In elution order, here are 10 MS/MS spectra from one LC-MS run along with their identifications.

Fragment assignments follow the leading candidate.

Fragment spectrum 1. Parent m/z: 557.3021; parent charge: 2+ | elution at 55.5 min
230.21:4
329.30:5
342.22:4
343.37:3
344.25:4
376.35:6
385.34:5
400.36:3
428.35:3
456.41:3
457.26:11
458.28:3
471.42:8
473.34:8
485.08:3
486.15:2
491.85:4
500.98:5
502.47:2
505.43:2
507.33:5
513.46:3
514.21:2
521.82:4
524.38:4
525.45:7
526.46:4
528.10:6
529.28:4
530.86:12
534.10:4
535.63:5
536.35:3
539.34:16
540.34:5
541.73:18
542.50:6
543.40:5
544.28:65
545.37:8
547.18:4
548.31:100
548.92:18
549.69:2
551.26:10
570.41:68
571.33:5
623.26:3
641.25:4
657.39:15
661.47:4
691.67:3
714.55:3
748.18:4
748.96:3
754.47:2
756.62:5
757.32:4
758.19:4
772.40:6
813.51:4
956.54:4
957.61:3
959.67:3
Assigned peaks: 548.31 (precursor-H2O²⁺), 570.41 (y3), 544.28 (b5), 657.39 (y4), 457.26 (b4), 545.37 (b5 isotope), 473.34 (y2), 772.40 (y5), 376.35 (y1), 571.33 (y3 isotope), 342.22 (b3), 641.25 (b6), 623.26 (b6-H2O), 458.28 (b4 isotope), 754.47 (y5-H2O)
Proposed peptide: [Acetyl]-ADLDSPPK[TMT6plex]
Chance of being right: 0.99
Other candidates: -
Intensity explained: 56%
Observed mass: 1112.590 Da

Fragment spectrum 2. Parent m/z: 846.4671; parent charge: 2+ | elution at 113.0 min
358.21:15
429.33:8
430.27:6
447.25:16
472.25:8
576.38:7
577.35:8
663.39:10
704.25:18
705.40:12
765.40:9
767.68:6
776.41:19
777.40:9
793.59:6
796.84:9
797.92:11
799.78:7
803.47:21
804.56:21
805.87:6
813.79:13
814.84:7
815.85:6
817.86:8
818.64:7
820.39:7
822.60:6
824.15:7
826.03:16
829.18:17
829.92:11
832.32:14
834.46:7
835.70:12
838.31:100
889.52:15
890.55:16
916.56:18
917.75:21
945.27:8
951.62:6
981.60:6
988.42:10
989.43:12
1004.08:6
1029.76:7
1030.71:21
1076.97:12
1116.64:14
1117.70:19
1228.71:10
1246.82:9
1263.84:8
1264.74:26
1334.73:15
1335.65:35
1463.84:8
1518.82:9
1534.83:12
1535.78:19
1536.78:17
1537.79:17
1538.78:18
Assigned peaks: 838.31 (precursor-NH3²⁺), 803.47 (b5), 776.41 (y7), 916.56 (b6), 447.25 (y4), 358.21 (b1), 889.52 (y8), 1334.73 (y12), 1116.64 (y10 or b8), 988.42 (y9), 663.39 (y6), 1228.71 (b9-NH3), 777.40 (y7 isotope), 429.33 (b2), 1263.84 (y11), 1029.76 (b7)
Proposed peptide: [TMT6plex]-QAFQVILSESANR
Chance of being right: 0.99
Other candidates: -
Intensity explained: 34%
Observed mass: 1690.920 Da

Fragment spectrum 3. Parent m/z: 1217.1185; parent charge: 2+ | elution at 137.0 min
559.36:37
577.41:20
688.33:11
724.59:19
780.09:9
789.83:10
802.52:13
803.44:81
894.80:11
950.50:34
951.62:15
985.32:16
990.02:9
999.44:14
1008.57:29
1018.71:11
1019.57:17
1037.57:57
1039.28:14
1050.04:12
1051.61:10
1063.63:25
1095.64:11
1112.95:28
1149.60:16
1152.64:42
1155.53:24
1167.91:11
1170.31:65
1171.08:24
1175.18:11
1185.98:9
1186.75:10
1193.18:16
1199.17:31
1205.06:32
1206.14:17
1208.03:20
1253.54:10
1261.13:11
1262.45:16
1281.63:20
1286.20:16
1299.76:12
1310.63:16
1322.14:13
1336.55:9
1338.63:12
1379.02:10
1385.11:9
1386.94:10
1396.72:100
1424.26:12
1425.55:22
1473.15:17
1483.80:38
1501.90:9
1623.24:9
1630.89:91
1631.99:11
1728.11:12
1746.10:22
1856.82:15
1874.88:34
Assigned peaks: 1396.72 (y13), 1630.89 (y15), 803.44 (b5), 1037.57 (b7), 1152.64 (y11), 1483.80 (y14), 559.36 (b3), 950.50 (b6), 1874.88 (y17), 1008.57 (y9), 1208.03 (precursor-H2O²⁺), 577.41 (y4), 1281.63 (b9), 724.59 (y5), 1019.57 (b7-H2O), 1310.63 (a10), 1856.82 (b16), 1299.76 (y12), 1338.63 (b10), 688.33 (b4), 1631.99 (y15 isotope), 1095.64 (y10)
Proposed peptide: [TMT6plex]-LTDEDFSPFGSGGGLFSGGK[TMT6plex]
Chance of being right: 0.99
Other candidates: -
Intensity explained: 52%
Observed mass: 2432.222 Da

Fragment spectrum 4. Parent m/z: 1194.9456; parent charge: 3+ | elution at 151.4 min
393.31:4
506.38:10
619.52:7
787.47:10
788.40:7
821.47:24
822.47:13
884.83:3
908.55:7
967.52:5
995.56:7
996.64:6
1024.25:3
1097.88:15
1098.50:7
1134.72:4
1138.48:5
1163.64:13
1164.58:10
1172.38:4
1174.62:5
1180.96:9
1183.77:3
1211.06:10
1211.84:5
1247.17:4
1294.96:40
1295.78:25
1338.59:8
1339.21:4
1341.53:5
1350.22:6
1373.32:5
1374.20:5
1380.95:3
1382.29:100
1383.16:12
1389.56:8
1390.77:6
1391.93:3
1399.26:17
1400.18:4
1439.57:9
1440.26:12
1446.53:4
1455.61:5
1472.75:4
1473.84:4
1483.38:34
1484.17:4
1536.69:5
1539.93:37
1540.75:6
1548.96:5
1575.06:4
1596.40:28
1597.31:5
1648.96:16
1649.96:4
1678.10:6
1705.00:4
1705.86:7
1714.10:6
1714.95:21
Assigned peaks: 1294.96 (y22²⁺), 821.47 (b5), 1097.88 (y18²⁺), 1163.64 (b9), 822.47 (b5 isotope), 787.47 (y6), 1211.06 (y20²⁺), 506.38 (b2), 1164.58 (b9 isotope), 1439.57 (y25²⁺), 1338.59 (y23²⁺), 995.56 (b7), 908.55 (b6), 619.52 (b3), 996.64 (b7 isotope), 1536.69 (b12), 1473.84 (y26-H2O²⁺), 1472.75 (y12-NH3), 1705.00 (b28²⁺), 393.31 (b1), 1024.25 (y17²⁺)
Proposed peptide: [TMT6plex]-YILSDSSPAPEFPLAYLTSENRDIWAELR
Chance of being right: 0.98
Other candidates: -
Intensity explained: 31%
Observed mass: 3581.815 Da

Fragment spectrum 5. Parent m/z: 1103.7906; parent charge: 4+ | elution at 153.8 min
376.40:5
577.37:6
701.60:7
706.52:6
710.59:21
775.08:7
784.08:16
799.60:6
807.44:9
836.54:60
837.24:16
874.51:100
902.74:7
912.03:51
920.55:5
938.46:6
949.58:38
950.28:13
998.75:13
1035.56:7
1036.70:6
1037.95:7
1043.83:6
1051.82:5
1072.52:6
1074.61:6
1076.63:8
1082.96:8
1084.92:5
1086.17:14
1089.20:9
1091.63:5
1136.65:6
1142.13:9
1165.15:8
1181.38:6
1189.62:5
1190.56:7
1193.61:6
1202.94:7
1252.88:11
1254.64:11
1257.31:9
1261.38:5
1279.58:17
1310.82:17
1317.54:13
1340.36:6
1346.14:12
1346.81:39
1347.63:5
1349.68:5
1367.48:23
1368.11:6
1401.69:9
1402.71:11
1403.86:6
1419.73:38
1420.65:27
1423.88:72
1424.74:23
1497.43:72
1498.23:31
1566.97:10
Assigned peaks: 874.51 (b19³⁺), 1423.88 (b21²⁺), 1497.43 (b22²⁺), 836.54 (b18³⁺), 912.03 (b20³⁺), 1419.73 (y11), 949.58 (b21³⁺), 1420.65 (y11 isotope), 1367.48 (b9 or b20²⁺), 710.59 (y11²⁺), 1310.82 (b19²⁺), 1279.58 (b30³⁺), 784.08 (y12²⁺), 1317.54 (b31³⁺), 998.75 (b22³⁺), 1402.71 (y11-NH3), 1566.97 (y12), 1401.69 (y11-H2O), 807.44 (y5), 1165.15 (b27³⁺), 1035.56 (y7), 1403.86 (y11-NH3 isotope), 1193.61 (y9), 577.37 (y3), 706.52 (y4), 1136.65 (y8), 920.55 (y6), 1084.92 (b15²⁺), 376.40 (y1), 1349.68 (b9-H2O)
Proposed peptide: [TMT6plex]-SHFEDMIDYFC[Carbamidomethyl]DIHEPLQLLIFPEGTDLTENSK[TMT6plex]
Chance of being right: 0.99
Other candidates: -
Intensity explained: 67%
Observed mass: 4411.133 Da

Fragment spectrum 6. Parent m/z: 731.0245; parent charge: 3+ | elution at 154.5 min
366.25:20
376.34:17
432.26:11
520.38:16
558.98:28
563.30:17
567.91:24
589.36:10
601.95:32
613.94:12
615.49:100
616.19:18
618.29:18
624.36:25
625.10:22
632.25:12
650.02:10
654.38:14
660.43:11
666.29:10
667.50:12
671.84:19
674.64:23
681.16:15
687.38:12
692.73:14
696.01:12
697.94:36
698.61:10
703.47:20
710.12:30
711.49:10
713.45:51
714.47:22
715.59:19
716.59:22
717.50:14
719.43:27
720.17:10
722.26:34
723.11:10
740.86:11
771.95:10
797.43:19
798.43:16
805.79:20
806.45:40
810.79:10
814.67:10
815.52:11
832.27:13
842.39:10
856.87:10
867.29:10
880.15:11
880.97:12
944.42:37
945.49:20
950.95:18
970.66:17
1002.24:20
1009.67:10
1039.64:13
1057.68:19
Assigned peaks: 615.49 (b9-H2O²⁺), 944.42 (y7), 697.94 (b10²⁺), 624.36 (b9²⁺), 567.91 (b8²⁺), 945.49 (y7 isotope), 797.43 (y6), 1057.68 (y8), 563.30 (y4), 432.26 (y3)
Proposed peptide: [TMT6plex]-EMDLSVETLFSFMQER
Chance of being right: 0.90
Other candidates: -
Intensity explained: 25%
Observed mass: 2190.052 Da

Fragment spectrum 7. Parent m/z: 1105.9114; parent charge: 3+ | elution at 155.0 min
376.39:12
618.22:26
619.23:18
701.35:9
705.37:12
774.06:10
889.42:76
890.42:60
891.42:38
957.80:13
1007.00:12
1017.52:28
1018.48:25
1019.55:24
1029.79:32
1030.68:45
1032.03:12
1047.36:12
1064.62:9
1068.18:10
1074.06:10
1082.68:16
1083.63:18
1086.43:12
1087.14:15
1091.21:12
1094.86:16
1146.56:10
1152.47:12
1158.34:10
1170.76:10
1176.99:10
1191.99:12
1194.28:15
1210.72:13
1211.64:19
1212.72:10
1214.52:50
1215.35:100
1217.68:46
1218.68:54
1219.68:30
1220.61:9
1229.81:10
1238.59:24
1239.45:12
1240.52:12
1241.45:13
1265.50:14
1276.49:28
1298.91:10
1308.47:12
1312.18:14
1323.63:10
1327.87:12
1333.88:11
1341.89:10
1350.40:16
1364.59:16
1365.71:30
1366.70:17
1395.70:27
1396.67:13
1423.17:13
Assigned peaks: 889.42 (y8), 1214.52 (b20²⁺), 1217.68 (b10), 1029.79 (b17²⁺), 1017.52 (y9), 618.22 (y5), 1086.43 (b18²⁺), 1308.47 (y23²⁺), 705.37 (y6), 701.35 (b5)
Proposed peptide: [TMT6plex]-TSLAVEC[Carbamidomethyl]GAVFPLLEQLLQQPSSPSC[Carbamidomethyl]VR
Chance of being right: 0.90
Other candidates: -
Intensity explained: 23%
Observed mass: 3314.712 Da

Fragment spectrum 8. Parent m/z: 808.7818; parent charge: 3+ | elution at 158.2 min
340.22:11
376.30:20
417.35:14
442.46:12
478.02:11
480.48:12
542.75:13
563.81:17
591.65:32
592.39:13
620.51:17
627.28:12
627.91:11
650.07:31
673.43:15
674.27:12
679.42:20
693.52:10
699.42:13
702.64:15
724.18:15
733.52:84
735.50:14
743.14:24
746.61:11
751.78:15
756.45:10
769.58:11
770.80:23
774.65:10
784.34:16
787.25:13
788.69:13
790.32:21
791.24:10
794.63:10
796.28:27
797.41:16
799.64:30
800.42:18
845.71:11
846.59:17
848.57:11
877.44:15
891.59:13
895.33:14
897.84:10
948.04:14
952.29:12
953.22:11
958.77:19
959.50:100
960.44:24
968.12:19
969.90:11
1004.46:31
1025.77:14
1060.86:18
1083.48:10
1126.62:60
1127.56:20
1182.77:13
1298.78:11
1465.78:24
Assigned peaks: 959.50 (b6), 733.52 (y13²⁺), 1126.62 (y10), 650.07 (b9²⁺), 1004.46 (b16²⁺), 960.44 (b6 isotope), 1465.78 (y13), 790.32 (y14²⁺), 1127.56 (y10 isotope), 620.51 (y11²⁺), 846.59 (b5), 563.81 (y10²⁺), 948.04 (b15²⁺), 417.35 (y3), 699.42 (b4), 1298.78 (b9)
Proposed peptide: [TMT6plex]-NLNQFLPELPADLEAILER
Chance of being right: 0.90
Other candidates: -
Intensity explained: 41%
Observed mass: 2423.324 Da

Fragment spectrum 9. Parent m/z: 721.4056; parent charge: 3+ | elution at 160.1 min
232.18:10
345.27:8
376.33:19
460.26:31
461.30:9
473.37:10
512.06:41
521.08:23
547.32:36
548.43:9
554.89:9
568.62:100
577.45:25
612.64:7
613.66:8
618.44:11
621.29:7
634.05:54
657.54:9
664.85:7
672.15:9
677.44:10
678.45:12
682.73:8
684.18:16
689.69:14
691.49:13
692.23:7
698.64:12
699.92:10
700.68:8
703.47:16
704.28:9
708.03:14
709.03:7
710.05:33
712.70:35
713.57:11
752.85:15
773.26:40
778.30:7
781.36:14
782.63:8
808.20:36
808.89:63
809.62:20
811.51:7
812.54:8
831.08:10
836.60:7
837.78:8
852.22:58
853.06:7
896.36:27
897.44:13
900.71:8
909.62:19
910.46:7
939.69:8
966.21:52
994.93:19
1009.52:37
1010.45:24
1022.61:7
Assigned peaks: 568.62 (b9-H2O²⁺), 808.89 (b13²⁺), 852.22 (b14²⁺), 634.05 (b10²⁺), 966.21 (b16²⁺), 773.26 (b12²⁺), 1009.52 (y9), 547.32 (y5), 460.26 (y4), 896.36 (y8), 577.45 (b9²⁺), 1010.45 (y9 isotope), 909.62 (b15²⁺), 781.36 (y7), 897.44 (y8 isotope), 691.49 (b11²⁺), 618.44 (y6), 232.18 (y2), 461.30 (y4 isotope), 548.43 (y5 isotope), 900.71 (b15-H2O²⁺), 345.27 (y3), 939.69 (b7), 811.51 (b6), 1022.61 (b8-H2O)
Proposed peptide: [TMT6plex]-LQAAVVQTLIDYASDIGR
Chance of being right: 0.99
Other candidates: -
Intensity explained: 57%
Observed mass: 2161.195 Da

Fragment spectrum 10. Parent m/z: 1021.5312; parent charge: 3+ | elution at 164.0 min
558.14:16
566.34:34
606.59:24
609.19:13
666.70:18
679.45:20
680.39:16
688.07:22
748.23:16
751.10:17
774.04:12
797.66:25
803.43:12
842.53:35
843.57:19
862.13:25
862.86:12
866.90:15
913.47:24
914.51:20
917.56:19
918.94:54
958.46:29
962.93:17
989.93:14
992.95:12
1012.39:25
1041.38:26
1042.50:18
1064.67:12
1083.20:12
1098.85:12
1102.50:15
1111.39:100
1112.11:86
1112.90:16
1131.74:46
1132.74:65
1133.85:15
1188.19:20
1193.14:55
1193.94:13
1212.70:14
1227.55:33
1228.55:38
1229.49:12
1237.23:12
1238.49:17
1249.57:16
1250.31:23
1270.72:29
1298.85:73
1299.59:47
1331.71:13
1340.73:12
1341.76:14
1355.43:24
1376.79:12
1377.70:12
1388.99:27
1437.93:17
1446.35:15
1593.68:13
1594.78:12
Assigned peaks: 1111.39 (b18²⁺), 918.94 (b15²⁺), 842.53 (y6), 566.34 (y4), 1227.55 (y9), 1041.38 (y8), 862.13 (b14²⁺), 797.66 (b13²⁺), 913.47 (y7), 679.45 (y5), 843.57 (y6 isotope), 1042.50 (y8 isotope), 748.23 (b12²⁺), 866.90 (y13²⁺), 1331.71 (b11), 1593.68 (b13), 1594.78 (b13 isotope), 1340.73 (y10), 803.43 (b6)
Proposed peptide: [TMT6plex]-ALNAGFIQATDYVEIWQAYLDYLR
Chance of being right: 0.90
Other candidates: -
Intensity explained: 32%
Observed mass: 3061.572 Da

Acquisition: Organism: Homo sapiens. Peptides were produced with trypsin as the protease. The spectra come from Orbitrap Fusion Lumos, and fragmentation was by CID. Fragment masses are of low resolution, good to about 0.5 m/z.